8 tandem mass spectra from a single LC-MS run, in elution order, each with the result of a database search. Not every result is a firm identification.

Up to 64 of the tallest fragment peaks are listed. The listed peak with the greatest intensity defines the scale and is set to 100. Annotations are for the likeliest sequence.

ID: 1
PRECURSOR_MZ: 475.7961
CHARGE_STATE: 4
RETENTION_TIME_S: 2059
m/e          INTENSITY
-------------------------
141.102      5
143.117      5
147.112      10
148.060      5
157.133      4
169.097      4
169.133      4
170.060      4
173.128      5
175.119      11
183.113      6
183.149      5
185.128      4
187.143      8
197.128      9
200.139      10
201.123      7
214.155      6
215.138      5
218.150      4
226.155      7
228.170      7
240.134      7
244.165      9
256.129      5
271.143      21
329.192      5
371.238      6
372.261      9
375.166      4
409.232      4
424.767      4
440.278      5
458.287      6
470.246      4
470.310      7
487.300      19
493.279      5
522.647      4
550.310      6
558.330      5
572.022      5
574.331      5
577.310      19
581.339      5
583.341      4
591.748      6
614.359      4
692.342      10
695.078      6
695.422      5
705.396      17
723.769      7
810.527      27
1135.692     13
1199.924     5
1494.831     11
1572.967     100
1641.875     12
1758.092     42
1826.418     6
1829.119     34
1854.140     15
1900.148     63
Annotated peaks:
  175.119 y1
  440.278 y15 4+
  470.310 y4
  487.300 y13 3+
  581.339 b11 2+
  810.527 y7
  1135.692 y10
  1572.967 y14
  1758.092 y15
  1829.119 y16
  1900.148 precursor
Call: AAK[Carbamidomethyl]IAPRPIDALRPVVR (prob. 0.50); [Carbamidomethyl]-AAKIAPRPIDALRPVVR (prob. 0.25); AAKIAPRPID[Carbamidomethyl]ALRPVVR (prob. 0.05)
These differ only in where the modification sits.
From protein: Large ribosomal subunit protein eL13 (RPL13, O59931)

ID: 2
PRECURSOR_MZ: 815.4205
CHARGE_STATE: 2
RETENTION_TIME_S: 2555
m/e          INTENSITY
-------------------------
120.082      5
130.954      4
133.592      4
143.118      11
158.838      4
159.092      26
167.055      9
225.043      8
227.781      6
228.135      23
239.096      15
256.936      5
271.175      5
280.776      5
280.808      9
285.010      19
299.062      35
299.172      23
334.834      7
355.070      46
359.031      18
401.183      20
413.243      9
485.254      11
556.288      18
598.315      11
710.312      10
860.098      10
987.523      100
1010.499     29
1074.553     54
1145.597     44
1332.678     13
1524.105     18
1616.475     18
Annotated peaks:
  143.118 a1
  159.092 W immonium
  228.135 b2
  271.175 a3
  299.172 b3
  485.254 b4
  556.288 b5
  987.523 y9
  1074.553 y10
  1145.597 y11
Call: [Carbamidomethyl]-IGAWASPQSSVVQSR (prob. 0.35)

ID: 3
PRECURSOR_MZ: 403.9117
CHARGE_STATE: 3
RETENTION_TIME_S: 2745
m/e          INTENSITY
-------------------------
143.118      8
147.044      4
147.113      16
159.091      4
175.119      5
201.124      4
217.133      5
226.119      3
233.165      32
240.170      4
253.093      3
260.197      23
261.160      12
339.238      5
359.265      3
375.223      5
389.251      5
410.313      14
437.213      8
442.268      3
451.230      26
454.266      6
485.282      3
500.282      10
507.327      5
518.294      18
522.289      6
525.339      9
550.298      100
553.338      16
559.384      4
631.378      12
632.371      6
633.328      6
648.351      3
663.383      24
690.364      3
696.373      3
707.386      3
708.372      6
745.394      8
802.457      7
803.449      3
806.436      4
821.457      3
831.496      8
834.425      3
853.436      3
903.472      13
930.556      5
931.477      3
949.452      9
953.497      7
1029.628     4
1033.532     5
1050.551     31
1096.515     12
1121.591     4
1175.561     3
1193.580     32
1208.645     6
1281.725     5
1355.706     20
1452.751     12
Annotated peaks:
  143.118 a1
  147.113 y1
  359.265 y3
  437.213 b3
  550.298 b4
  559.384 y5
Call: [Carbamidomethyl]-IHELTSLIVK (prob. 0.30); IH[Carbamidomethyl]ELTSLIVK (prob. 0.10); IHE[Carbamidomethyl]LTSLIVK (prob. 0.05)
These differ only in where the modification sits.

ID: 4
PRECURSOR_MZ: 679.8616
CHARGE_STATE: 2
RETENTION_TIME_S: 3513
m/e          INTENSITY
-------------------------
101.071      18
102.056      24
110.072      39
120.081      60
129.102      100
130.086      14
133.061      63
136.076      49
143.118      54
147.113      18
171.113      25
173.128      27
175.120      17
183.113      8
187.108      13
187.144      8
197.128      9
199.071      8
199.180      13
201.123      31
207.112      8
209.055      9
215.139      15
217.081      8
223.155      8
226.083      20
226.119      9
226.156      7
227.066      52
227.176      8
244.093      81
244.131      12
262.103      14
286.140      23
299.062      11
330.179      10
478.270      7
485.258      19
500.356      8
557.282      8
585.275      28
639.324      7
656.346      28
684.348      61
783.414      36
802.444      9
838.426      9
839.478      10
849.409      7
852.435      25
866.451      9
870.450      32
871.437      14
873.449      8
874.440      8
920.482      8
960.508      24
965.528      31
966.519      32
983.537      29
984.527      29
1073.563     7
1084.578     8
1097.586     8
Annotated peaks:
  129.102 y1-H2O
  130.086 y1-NH3
  143.118 a2
  147.113 y1
  171.113 b2
  201.123 y2-NH3
  286.140 b3
  802.444 y7
  866.451 b9-H2O
  960.508 y9
  1073.563 y10
Call: GIDLSADVLE[Carbamidomethyl]AAK (prob. 0.20); GIDLSAD[Carbamidomethyl]VLEAAK (prob. 0.20)
These differ only in where the modification sits.

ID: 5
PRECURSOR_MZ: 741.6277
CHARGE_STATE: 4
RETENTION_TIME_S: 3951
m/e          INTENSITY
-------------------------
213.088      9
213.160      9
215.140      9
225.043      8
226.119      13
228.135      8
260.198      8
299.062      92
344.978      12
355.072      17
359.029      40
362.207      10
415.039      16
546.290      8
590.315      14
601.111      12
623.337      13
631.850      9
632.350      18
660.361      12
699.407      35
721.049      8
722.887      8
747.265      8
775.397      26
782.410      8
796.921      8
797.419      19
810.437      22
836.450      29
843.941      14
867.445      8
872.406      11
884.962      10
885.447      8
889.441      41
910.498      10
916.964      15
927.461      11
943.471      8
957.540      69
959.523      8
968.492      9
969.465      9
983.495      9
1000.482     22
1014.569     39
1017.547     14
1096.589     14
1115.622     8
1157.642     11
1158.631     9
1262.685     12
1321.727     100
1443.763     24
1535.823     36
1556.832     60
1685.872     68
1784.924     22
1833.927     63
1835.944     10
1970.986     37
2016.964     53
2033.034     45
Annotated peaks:
  362.207 y4
  590.315 y6
  775.397 y8
  872.406 y9-NH3
  889.441 y9
  916.964 b15 2+
  1000.482 y10-NH3
  1443.763 b12
  1556.832 b13
  1685.872 b14
Call: TPEEKEALRLEFLEM[Oxidation]LQNGQDLASGK isolated at M+1 (prob. 0.90)
Matched intensity: 21%
From protein: Uncharacterized protein (EMF1, A0A1D8PQ33)

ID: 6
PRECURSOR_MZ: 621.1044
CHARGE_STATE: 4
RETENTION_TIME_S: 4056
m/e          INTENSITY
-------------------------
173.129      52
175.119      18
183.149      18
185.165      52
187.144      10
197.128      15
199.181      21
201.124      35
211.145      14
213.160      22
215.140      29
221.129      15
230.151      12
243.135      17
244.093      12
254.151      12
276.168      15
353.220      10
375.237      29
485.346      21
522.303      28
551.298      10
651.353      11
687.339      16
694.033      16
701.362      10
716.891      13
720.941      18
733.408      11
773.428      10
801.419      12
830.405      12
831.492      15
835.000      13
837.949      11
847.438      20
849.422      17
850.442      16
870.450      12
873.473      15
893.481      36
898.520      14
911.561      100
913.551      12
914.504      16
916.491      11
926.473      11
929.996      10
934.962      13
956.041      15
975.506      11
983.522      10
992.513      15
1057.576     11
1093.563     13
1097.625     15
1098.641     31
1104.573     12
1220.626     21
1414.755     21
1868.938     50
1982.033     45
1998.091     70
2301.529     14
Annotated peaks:
  185.165 a2
  213.160 b2
  353.220 b4-H2O
  485.346 y4
  733.408 y19 3+
  898.520 y15 2+
  911.561 y8
  956.041 y16 2+
  1998.091 y17
Call: LVASLSN[Deamidated]QDILTKWPEVTPLKK (prob. 0.85)
Matched intensity: 24%
From protein: Isopentenyl-diphosphate delta-isomerase (IDI1, A0A1D8PLI2)

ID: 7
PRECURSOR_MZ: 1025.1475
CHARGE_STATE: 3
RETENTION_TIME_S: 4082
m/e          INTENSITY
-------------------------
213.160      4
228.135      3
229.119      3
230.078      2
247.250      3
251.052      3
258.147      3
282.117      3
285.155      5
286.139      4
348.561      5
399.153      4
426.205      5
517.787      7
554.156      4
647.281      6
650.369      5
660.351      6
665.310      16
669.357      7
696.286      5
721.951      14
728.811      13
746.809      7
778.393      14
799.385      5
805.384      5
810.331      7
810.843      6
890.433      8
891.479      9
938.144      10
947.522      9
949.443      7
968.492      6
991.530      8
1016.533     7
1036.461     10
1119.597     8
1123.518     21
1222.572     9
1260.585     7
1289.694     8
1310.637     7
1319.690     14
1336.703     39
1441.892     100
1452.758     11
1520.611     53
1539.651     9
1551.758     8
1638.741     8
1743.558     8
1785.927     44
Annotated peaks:
  286.139 internal-GLD
  665.310 y7
  696.286 b11 2+
  778.393 y8
  891.479 y9
  1119.597 y11
  1289.694 y13
  1452.758 y14
  1520.611 b12
Call: NSM[Oxidation]ETHRFEENEVYGLDILISTSADGK isolated at M+2 (prob. 0.90)
Matched intensity: 21%
From protein: Peptidase M24 domain-containing protein (CAALFM_C702100WA, A0A1D8PR11)

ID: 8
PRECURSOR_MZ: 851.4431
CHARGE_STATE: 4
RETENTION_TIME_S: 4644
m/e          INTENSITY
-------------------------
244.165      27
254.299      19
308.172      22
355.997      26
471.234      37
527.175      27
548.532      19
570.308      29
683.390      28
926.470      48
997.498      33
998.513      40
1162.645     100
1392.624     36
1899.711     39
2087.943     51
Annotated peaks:
  244.165 y2
  308.172 b2
  471.234 b3
  570.308 b4
  683.390 b5
  926.470 b7
  997.498 b8
  1162.645 y10
Call: [Carbamidomethyl]-IHYVLNEAPANWQGSVGFVTPEIIDTHLPK (prob. 0.20); IH[Carbamidomethyl]YVLNEAPANWQGSVGFVTPEIIDTHLPK (prob. 0.15)
These differ only in where the modification sits.

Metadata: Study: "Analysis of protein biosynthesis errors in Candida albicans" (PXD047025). Sample species: Candida albicans. The study develops mass spectrometry and bioinformatics pipelines to detect low-level amino acid misincorporation across the Candida albicans proteome. It compares a wild-type strain with an engineered strain that misincorporates leucine at high levels at CUG codons. Each lysate was split into 8 gel fractions, and the fractions were reinjected using exclusion lists. Digestion protease: trypsin. The measurements were made on Q Exactive.